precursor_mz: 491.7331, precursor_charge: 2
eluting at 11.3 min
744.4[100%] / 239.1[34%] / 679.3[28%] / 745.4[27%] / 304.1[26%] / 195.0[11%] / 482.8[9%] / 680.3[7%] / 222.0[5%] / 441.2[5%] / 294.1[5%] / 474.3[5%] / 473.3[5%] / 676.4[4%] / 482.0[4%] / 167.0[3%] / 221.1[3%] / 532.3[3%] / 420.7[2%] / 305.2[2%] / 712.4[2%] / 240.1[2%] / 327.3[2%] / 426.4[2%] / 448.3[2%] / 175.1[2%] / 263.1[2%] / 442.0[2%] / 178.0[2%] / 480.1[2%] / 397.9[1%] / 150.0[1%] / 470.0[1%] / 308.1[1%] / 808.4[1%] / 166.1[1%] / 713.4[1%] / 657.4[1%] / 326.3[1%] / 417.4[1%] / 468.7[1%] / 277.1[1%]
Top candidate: THPDLDER
Est. probability: 99%
Chemical formula: C40H63N13O16; Monoisotopic mass: 981.4516 Da; Mass error: +0.1 ppm; Matched intensity: 75%; Bonds covered: 5 of 7; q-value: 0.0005; Protein: Protease HtpX homolog (htpX, O31657); Position in protein: 284-291; Protein's organism: Bacillus subtilis; Peptide ends: one end was not made by the enzyme
Matched peaks: 744.4 -> y6; 239.1 -> b2; 679.3 -> b6; 745.4 -> y6 iso1; 304.1 -> y2; 482.8 -> parent-H2O^2; 680.3 -> b6 iso1; 441.2 -> y7^2; 221.1 -> b2-H2O; 532.3 -> y4; 808.4 -> b7

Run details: Species: Bacillus subtilis subsp. subtilis str. 168. Sample conditions: strain: 168 trp+; material: cells (intracellular proteins); extract: Arg-C digest; method: LTQ Orbitrap Elite, CID. Acquired with CID fragmentation. MS2 resolution: low (0.5 m/z tolerance).